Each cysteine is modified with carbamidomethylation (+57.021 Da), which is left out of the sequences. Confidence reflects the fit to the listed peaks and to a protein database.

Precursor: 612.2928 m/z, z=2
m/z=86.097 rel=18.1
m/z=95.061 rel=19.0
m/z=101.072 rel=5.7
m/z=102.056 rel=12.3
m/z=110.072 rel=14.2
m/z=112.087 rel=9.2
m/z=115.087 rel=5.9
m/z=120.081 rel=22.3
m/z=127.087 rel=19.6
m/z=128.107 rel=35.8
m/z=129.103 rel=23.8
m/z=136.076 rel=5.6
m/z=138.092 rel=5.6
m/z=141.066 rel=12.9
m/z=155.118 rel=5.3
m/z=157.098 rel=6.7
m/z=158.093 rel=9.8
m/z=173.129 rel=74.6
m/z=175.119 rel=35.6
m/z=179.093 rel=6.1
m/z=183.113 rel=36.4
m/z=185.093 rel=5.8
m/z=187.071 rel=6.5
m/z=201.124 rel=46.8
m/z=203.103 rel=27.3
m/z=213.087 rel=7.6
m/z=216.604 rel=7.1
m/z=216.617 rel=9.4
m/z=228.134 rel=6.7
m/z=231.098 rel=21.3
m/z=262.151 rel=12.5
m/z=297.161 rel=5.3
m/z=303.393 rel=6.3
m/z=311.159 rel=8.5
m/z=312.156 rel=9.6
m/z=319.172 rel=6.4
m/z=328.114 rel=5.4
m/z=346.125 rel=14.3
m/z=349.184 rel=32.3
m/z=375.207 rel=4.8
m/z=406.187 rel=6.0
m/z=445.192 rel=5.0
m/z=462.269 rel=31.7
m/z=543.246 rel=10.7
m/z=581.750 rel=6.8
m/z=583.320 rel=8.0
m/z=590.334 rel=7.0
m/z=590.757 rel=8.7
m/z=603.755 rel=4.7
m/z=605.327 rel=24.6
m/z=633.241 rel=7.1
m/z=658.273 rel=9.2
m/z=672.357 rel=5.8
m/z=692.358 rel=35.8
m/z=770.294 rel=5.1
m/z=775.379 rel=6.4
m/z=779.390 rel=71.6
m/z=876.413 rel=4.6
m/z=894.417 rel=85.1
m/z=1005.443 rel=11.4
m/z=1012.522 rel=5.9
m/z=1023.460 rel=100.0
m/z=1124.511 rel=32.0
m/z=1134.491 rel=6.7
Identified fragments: 175.119 is y1 | 262.151 is y2 | 349.184 is y3 | 462.269 is y4 | 605.327 is y5 | 692.358 is y6 | 779.390 is y7 | 894.417 is y8 | 1023.460 is y9 | 1124.511 is y10 | 201.124 is b2 | 445.192 is b4 | 158.093 is y1-NH3 | 876.413 is y8-H2O | 1005.443 is y9-H2O | 183.113 is b2-H2O | 312.156 is b3-H2O | 173.129 is a2 | 203.103 is internal TE-CO | 213.087 is internal TE-H2O | 231.098 is internal TE | 328.114 is internal TED-H2O | 346.125 is internal TED | 86.097 is imm(L/I) | 102.056 is imm(E) | 112.087 is imm(R-NH3)
Sequence: VTEDSSE[Methyl]LSSR, 0.90
Modifications: methylation on E7 | Molecular formula: C48H82N14O23 | Precursor error: +2.7 ppm | Backbone bonds with an ion: 10 of 10 | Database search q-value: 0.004 | Neutral mass: 1222.571 Da | Order not shown by the fragments: none

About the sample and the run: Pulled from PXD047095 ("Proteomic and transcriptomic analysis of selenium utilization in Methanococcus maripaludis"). The sample under study is from Methanococcus maripaludis. Conditions of this sample: strain: JJ (DSM 2067); genome: CP026606; material: cells; medium: McSe medium. Proteolysis: trypsin. Spectra were recorded on Q Exactive using HCD fragmentation.